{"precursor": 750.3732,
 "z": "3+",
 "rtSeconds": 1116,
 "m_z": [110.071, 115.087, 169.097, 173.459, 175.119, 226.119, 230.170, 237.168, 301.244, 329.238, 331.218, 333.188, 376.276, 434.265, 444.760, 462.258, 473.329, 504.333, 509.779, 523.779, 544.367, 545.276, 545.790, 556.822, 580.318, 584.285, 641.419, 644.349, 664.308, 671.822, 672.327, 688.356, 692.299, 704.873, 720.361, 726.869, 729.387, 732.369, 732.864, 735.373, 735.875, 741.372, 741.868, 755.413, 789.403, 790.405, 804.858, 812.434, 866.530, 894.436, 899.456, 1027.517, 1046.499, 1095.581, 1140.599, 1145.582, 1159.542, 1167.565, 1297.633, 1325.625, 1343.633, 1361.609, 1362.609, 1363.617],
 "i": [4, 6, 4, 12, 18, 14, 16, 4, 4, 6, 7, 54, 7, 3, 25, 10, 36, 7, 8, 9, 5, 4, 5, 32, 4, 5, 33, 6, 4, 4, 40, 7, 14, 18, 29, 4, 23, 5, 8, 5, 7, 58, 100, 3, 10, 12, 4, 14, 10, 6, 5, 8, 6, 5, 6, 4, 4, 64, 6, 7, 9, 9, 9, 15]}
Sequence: [TMT6plex]-TMPETPTGDSDPQPAPK[TMT6plex] with a sodium ion in place of a proton (+21.982 Da); the site is not settled
Confidence: highly likely, 90%
From protein: Sperm protein associated with the nucleus on the X chromosome B1 (SPANXB1, Q9NS25)
Measured neutral mass: 2248.098 Da
Fragment annotation: y2 (473.329) | y4 (641.419) | cleaved tag (230.170) | y6 (866.530) | b5 (789.403) | b2 (462.258) | y1 (376.276) | b4 (688.356) | b1 (331.218) | y15(2+) (894.436) | y8(2+) (545.790) | y3 (544.367) | b9 (1159.542) | y2(2+) (237.168) | a2 (434.265)

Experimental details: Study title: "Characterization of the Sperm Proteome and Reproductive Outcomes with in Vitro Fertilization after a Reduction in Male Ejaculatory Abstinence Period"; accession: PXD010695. Species: Homo sapiens. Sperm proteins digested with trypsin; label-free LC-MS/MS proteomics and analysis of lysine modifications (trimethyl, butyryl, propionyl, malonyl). Sample conditions: material: sperm from semen; clinical group: normal. Digestion was done with trypsin. These are HCD spectra acquired on Orbitrap Fusion.